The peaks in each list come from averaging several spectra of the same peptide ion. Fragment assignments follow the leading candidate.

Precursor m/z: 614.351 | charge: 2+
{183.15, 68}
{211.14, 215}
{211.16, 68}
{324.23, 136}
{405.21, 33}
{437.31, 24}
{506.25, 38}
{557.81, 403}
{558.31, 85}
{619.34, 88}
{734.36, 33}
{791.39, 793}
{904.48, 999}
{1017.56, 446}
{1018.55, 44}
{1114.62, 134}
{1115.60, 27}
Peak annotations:
m/z 405.21: y4
m/z 506.25: y5
m/z 619.34: y6
m/z 734.36: y7
m/z 791.39: y8
m/z 904.48: y9
m/z 1017.56: y10
m/z 1114.62: y11
m/z 557.81: y11²⁺
m/z 211.14: b2
m/z 324.23: b3
m/z 437.31: b4
m/z 183.15: a2
m/z 558.31: y11²⁺ M+1
m/z 1018.55: y10 M+1
Call: IPIIGDLTGSNK
Probability correct: 99%
Other contenders: n/a
Modified residues: none; Intensity explained: 97%

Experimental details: The origin of the sample is Zea mays. Peptide fragmentation: CID.